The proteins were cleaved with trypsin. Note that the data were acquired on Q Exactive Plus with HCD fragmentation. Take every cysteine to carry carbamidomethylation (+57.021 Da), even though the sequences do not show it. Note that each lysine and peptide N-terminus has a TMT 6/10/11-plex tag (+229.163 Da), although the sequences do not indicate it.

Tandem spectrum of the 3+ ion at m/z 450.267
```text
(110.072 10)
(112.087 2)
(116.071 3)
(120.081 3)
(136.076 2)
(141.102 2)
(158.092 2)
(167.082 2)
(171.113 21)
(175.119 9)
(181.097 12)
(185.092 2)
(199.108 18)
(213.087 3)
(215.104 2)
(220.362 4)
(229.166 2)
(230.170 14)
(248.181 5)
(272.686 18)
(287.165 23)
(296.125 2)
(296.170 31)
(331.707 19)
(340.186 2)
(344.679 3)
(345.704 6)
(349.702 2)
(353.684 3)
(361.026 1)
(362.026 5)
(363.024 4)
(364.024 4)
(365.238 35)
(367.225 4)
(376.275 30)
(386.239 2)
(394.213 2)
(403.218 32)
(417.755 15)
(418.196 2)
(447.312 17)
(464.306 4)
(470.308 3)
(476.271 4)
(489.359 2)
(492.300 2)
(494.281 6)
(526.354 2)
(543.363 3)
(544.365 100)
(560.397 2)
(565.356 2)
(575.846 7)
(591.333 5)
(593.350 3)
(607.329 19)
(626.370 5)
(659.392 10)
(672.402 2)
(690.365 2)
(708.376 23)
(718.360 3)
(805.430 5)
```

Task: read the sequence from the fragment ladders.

Charge 3+ and m/z 450.267 put the neutral mass of the precursor at 1347.779 Da.

Beginning at water plus a proton (19.018), read the y ions from the C-terminus:
y1 376.275: +357.257 = K(+229.16)
y2 447.312: +71.037 = A
y3 544.365: +97.053 = P
y4 659.392: +115.027 = D
Last y ion to whole peptide (MH+): 689.39 = residues left unassigned

b series, reading in from the N-terminus, initial value a proton (1.007):
b? 591.333: +590.326 = residues left unassigned
b? 805.430: +214.097 = possibly D + V
From the last b ion to the whole peptide (MH+ - H2O): 525.35 = residues left unassigned

Between the cleavages of b 591.333 and y 659.392, by the precursor mass: 99.07 = V

So far the sequence reads <590.326>VDPAK, with masses in place of the unread parts.

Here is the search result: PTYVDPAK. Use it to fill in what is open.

590.326 Da is [+229.1629]-PTY, whose residues add up to 590.327.
Whole peptide: calculated 1347.780 Da, measured 1347.779.

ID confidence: 0.99
Fragment assignments:
y1: 376.275
y2: 447.312
y3: 544.365
y3++: 272.686
y4: 659.392
b3: 591.333
b5: 805.430
y3-H2O: 526.354
Imm-Y: 136.076
cleaved tag: 230.170